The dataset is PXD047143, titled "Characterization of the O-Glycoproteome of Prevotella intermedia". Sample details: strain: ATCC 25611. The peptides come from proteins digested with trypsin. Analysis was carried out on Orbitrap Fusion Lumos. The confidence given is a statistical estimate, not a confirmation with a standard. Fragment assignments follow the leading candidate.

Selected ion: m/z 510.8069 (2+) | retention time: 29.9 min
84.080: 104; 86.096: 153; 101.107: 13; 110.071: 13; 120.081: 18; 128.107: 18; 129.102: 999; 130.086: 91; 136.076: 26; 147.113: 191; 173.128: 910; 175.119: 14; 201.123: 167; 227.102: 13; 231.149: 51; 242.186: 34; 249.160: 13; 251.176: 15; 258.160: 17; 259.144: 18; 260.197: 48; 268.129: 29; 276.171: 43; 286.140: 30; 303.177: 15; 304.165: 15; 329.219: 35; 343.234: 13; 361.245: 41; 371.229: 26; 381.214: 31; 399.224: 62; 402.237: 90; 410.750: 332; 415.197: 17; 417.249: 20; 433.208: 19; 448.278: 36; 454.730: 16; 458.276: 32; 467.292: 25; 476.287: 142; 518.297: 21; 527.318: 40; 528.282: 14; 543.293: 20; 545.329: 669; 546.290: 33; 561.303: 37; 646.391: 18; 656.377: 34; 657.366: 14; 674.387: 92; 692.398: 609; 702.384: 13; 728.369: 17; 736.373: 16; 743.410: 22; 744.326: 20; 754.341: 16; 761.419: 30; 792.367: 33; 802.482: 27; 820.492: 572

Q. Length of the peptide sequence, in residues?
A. 9 residues.

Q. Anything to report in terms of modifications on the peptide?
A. None.

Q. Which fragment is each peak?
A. y1 147.113 | y2 260.197 | y3 361.245 | y4 448.278 | y5 545.329 | y6 692.398 | y7 820.492 | y7++ 410.750 | y8++ 467.292 | b2 201.123 | b3 329.219 | b4 476.287 | b7 761.419 | b7++ 381.214 | y1-H2O 129.102 | y1-NH3 130.086 | y2-H2O 242.186 | y3-H2O 343.234 | y5-H2O 527.318 | y6-H2O 674.387 | y7-H2O 802.482 | y7-NH3++ 402.237 | b4-H2O 458.276 | b7-H2O 743.410 | a2 173.128 | int PST-H2O 268.129 | int KF 276.171 | int PST 286.140 | int PSTL 399.224 | int FPST 433.208 | immonium K-NH3 84.080 | immonium L/I 86.096 | immonium K 101.107 | immonium F 120.081

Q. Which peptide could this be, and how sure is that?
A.
* SIKFPSTLK	99%

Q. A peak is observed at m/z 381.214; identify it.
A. Peak m/z 381.214 -> b7++: the first 7 residues (SIKFPST), charge 2+.